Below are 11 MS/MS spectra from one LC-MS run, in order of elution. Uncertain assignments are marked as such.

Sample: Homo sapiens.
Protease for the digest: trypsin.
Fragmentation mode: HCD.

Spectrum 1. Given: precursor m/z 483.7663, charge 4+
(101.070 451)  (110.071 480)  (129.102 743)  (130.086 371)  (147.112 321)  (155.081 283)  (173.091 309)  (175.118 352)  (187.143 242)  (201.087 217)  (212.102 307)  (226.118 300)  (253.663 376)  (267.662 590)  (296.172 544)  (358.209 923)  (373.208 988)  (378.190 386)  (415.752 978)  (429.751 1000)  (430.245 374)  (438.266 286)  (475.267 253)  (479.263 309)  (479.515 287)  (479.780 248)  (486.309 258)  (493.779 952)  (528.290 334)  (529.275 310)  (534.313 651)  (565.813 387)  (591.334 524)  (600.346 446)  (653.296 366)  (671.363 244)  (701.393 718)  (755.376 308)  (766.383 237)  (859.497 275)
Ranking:
1) (ac)-VRVHGPGIQSGTTNKPNK - firm
Modifications: acetylation on the N-terminus
Error: +1.2 ppm
Assignments:
429.751 → b8++
373.208 → b7++
493.779 → b9++
358.209 → y3+
129.102 → y1-H2O+
701.393 → y6+
534.313 → b4+
267.662 → b4++
296.172 → b5++
591.334 → b5+
110.071 → immonium H
101.070 → immonium Q
600.346 → y5+
565.813 → b11++
130.086 → y1-NH3+
528.290 → b10-H2O++
147.112 → y1+
529.275 → y10-NH3++
479.263 → precursor-H2O++++
212.102 → PN internal
479.515 → precursor-NH3++++
155.081 → GP internal
486.309 → y4+
671.363 → y13++

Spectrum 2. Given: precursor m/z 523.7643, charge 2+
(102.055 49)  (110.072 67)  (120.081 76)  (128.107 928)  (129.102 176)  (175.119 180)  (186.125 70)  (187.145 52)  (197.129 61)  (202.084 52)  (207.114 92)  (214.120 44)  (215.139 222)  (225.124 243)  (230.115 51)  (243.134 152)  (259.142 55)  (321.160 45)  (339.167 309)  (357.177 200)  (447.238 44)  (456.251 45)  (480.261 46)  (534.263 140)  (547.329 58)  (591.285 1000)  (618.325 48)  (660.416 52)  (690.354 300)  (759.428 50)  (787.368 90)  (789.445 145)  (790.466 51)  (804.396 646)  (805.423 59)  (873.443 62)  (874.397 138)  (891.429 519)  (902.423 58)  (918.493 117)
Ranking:
1) (ac)-ISNVGSNSAR - firm
Modifications: acetylation on the N-terminus
Error: -1.1 ppm
Assignments:
591.285 → y6+
128.107 → a1+
804.396 → y8+
891.429 → y9+
339.167 → b3-H2O+
690.354 → y7+
225.124 → b2-H2O+
215.139 → a2+
357.177 → b3+
175.119 → y1+
243.134 → b2+
534.263 → y5+
874.397 → y9-NH3+
787.368 → y8-NH3+
186.125 → NV-CO internal
202.084 → SN internal
214.120 → NV internal

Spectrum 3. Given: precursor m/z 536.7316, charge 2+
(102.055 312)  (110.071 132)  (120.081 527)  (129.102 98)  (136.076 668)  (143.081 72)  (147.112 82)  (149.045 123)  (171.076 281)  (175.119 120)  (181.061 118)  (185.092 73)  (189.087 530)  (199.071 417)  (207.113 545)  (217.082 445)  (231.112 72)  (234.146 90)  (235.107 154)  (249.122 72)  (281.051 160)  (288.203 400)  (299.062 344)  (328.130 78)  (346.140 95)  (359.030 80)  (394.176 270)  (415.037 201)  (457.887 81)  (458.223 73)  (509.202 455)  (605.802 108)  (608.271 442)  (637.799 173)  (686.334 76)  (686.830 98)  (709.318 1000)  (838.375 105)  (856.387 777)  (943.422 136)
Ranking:
1) (ac)-SSFTVDC(cam)SK - firm
Modifications: acetylation on the N-terminus and carbamidomethylation on C7
Error: -5.2 ppm
Assignments:
709.318 → y6+
856.387 → y7+
207.113 → SF-CO internal
189.087 → a2+
120.081 → immonium F
509.202 → y4+
217.082 → b2+
608.271 → y5+
199.071 → b2-H2O+
102.055 → a1+
394.176 → y3+
235.107 → SF internal
943.422 → y8+
838.375 → y7-H2O+
129.102 → y1-H2O+
346.140 → b3-H2O+
234.146 → y2+
147.112 → y1+
231.112 → FT-H2O internal
249.122 → FT internal

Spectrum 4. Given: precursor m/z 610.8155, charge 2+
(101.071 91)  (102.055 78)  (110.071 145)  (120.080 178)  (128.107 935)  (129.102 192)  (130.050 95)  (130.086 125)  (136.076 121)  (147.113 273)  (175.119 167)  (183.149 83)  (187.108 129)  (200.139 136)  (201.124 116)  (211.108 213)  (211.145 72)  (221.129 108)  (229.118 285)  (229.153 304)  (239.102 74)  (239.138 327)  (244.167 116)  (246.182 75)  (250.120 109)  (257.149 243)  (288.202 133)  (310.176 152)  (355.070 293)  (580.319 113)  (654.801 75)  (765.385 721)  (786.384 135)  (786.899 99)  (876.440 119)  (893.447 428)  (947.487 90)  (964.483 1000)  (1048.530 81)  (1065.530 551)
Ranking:
1) (ac)-ITAQGQYELR - firm
Modifications: acetylation on the N-terminus
Error: -2.7 ppm
Assignments:
964.483 → y8+
128.107 → a1+
765.385 → y6+
1065.530 → y9+
893.447 → y7+
239.138 → b2-H2O+
229.153 → a2+
257.149 → b2+
175.119 → y1+
310.176 → b3-H2O+
786.384 → b7-H2O+
288.202 → y2+
136.076 → immonium Y
101.071 → immonium Q
102.055 → immonium E

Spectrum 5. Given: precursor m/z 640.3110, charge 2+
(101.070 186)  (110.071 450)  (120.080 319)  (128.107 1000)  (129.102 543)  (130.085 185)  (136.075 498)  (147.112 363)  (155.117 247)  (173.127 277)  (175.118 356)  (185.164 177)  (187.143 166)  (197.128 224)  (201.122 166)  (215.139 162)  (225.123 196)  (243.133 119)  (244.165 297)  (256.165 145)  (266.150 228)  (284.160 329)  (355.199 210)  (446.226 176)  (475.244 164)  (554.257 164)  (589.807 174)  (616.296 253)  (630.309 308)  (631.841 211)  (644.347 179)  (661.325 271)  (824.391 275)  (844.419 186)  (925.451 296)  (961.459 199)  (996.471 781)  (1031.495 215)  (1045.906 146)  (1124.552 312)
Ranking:
1) (ac)-LQATYWYHR - firm
Modifications: acetylation on the N-terminus
Error: -5.6 ppm
Assignments:
128.107 → a1+
996.471 → y7+
136.075 → immonium Y
110.071 → immonium H
175.118 → y1+
284.160 → b2+
1124.552 → y8+
925.451 → y6+
824.391 → y5+
661.325 → y4+
266.150 → b2-H2O+
355.199 → b3+
554.257 → y8-NH3++
475.244 → y3+
256.165 → a2+

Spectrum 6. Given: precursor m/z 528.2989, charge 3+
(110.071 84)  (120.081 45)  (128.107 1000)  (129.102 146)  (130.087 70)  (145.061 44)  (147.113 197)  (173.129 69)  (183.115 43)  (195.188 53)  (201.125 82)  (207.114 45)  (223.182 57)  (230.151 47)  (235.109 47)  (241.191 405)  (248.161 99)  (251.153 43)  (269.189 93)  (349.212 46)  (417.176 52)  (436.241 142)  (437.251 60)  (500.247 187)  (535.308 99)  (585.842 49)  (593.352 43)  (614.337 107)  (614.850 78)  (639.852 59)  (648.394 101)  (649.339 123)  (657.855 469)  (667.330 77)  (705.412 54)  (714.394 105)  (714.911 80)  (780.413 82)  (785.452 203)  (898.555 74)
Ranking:
1) (ac)-LLSGGNTLHLVSTTK - firm
Modifications: acetylation on the N-terminus
Error: +1.4 ppm
Assignments:
128.107 → a1+
657.855 → y13++
241.191 → a2+
785.452 → y7+
147.113 → y1+
129.102 → y1-H2O+
436.241 → y4+
649.339 → y13-NH3++
614.337 → y12++
714.394 → y14++
648.394 → y6+
535.308 → y5+
248.161 → y2+
269.189 → b2+
110.071 → immonium H
201.125 → LS internal
130.087 → y1-NH3+
173.129 → LS-CO internal
437.251 → HLVS internal
230.151 → y2-H2O+
349.212 → y3+
145.061 → SG internal
183.115 → LS-H2O internal

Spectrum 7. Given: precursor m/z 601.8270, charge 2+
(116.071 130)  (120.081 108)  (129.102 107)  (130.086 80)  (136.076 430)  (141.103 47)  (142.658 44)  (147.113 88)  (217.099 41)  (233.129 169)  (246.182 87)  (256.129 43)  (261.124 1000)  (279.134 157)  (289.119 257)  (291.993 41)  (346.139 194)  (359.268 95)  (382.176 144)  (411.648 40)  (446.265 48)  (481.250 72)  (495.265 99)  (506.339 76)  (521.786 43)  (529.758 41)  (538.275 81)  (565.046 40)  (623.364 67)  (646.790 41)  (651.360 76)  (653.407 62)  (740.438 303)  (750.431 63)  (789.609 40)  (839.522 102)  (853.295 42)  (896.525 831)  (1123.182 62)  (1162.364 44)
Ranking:
1) (ac)-TYGVSFFLVK - firm
Modifications: acetylation on the N-terminus
Error: +0.9 ppm
Assignments:
896.525 → y8+
136.076 → immonium Y
740.438 → y6+
289.119 → b2-H2O+
346.139 → b3-H2O+
279.134 → a2+
382.176 → SFF internal
116.071 → a1+
120.081 → immonium F
129.102 → y1-H2O+
839.522 → y7+
495.265 → SFFL internal
359.268 → y3+
147.113 → y1+
246.182 → y2+
130.086 → y1-NH3+
506.339 → y4+
481.250 → VSFF internal
653.407 → y5+
521.786 → y9-NH3++

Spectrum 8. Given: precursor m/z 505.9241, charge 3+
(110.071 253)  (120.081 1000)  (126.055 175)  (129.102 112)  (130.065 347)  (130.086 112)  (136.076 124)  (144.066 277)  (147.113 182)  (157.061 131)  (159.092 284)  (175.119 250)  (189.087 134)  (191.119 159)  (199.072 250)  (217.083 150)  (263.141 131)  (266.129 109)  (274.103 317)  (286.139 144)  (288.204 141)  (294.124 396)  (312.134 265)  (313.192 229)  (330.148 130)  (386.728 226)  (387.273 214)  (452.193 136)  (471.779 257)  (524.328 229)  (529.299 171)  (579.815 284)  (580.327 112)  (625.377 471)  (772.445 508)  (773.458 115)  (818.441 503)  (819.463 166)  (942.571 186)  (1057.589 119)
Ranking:
1) (ac)-EWTDGLFTHVLR - firm
Modifications: acetylation on the N-terminus
Error: -0.9 ppm
Assignments:
120.081 → immonium F
772.445 → y6+
625.377 → y5+
274.103 → TDG internal
159.092 → immonium W
579.815 → y10++
144.066 → a1+
471.779 → y8++
110.071 → immonium H
199.072 → TD-H2O internal
175.119 → y1+
313.192 → y5++
524.328 → y4+
386.728 → y6++
387.273 → y3+
529.299 → y9++
217.083 → TD internal
286.139 → DGL internal
288.204 → y2+
189.087 → TD-CO internal
330.148 → a2+
1057.589 → y9+

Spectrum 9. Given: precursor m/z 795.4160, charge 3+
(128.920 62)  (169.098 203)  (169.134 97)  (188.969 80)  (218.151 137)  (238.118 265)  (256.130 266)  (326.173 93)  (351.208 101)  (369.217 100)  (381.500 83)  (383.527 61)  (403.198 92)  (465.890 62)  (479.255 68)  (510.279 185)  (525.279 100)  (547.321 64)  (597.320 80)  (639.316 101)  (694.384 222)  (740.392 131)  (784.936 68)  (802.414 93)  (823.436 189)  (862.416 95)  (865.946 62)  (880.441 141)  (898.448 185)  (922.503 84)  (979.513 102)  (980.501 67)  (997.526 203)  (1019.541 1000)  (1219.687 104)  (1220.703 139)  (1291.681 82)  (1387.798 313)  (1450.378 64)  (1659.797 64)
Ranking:
1) (ac)-ASGPGLNTTGVPASLPVEFTIDAK - tentative
Assignments:
1019.541 → y9+
256.130 → PAS internal
238.118 → PAS-H2O internal
694.384 → y6+
823.436 → y7+
898.448 → b10+
510.279 → y9++
880.441 → b10-H2O+
218.151 → y2+
1219.687 → y11+
639.316 → b7+
369.217 → PASL internal
525.279 → b6+
326.173 → PVE internal
922.503 → y8+
547.321 → y5+

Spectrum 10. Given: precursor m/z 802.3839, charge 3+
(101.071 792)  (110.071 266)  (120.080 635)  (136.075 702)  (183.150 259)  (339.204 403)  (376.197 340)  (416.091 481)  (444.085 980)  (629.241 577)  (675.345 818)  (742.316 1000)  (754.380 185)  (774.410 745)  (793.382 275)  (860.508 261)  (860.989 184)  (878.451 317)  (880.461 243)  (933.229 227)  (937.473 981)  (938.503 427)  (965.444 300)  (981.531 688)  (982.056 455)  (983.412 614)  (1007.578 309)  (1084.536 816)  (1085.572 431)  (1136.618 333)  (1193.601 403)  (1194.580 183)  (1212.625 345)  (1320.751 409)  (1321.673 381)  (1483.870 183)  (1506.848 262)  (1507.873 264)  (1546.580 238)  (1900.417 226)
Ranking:
1) (ac)-YDGNHIPGSPLQFYVDAINSR - good
Modifications: acetylation on the N-terminus
Error: -6.2 ppm
Assignments:
742.316 → b6+
937.473 → y8+
675.345 → y6+
1084.536 → y9+
101.071 → immonium Q
774.410 → y7+
136.075 → immonium Y
120.080 → immonium F
983.412 → b9+
629.241 → b5+
339.204 → PLQ internal
376.197 → y3+
110.071 → immonium H
880.461 → y16-NH3++
1194.580 → y10-H2O+

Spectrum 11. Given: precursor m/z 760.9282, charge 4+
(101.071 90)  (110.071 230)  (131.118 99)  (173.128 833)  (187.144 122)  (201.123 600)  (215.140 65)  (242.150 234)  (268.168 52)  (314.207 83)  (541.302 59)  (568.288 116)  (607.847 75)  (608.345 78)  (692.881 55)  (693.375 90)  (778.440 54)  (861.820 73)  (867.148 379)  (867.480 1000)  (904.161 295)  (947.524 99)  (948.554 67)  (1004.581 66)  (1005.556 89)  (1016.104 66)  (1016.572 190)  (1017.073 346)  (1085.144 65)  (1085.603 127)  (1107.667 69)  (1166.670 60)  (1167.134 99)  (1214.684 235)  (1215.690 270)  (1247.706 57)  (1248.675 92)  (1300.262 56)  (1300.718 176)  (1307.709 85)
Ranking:
1) TVIQPGIYHPDIQLLHPIN(deam)LEFLVNR - speculative
2) TVIQPGIYHPDIQLLHPINLEFLVN(deam)R - speculative
The fragments leave the site open.
Assignments for the leading candidate:
867.480 → y22+++ isotope
173.128 → a2+
201.123 → b2+
867.148 → y22+++
1017.073 → y17++ isotope
1215.690 → y10+
1214.684 → y20-NH3++
242.150 → IQ internal
110.071 → immonium H
1016.572 → y17++
568.288 → PGIYH internal
947.524 → y24+++
101.071 → immonium Q
1005.556 → y8+
314.207 → b3+
608.345 → y10++
268.168 → PGI internal